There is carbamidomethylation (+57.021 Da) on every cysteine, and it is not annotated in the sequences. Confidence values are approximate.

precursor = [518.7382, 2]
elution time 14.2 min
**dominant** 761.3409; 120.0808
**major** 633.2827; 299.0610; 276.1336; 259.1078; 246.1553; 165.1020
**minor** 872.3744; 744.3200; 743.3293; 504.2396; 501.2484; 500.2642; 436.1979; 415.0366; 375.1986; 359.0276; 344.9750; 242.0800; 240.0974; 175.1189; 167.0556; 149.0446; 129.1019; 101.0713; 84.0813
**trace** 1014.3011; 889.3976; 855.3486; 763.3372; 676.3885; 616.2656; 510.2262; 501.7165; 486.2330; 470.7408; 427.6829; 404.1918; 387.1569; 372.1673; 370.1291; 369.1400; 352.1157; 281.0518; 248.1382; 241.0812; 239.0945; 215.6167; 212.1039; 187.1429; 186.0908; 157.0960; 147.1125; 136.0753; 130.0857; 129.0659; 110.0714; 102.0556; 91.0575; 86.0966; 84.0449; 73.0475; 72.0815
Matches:
1. FQQEEEAR: 99%
PTMs: none; Precursor error: -0.3 ppm; Intensity explained: 64%; Backbone bonds with an ion: 7 of 7; Observed mass: 1035.462 Da; Residues whose order the peaks leave open: none
Matched peaks:
ion	m/z
immonium E-H2O	84.0449
immonium Q	101.0713
immonium E	102.0556
immonium F	120.0808
y1	175.1189
y2	246.1553
a2	248.1382
b2-NH3	259.1078
b2	276.1336
y6-H2O++	372.1673
y3	375.1986
b3	404.1918
y7-H2O++	436.1979
y4-H2O	486.2330
y4	504.2396
precursor-NH3++	510.2262
y5	633.2827
y6-H2O	743.3293
y6-NH3	744.3200
y6	761.3409
y7-NH3	872.3744
y7	889.3976

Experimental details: Sample origin: Nasonia vitripennis. The protease here was trypsin. Spectra were acquired on Q Exactive HF.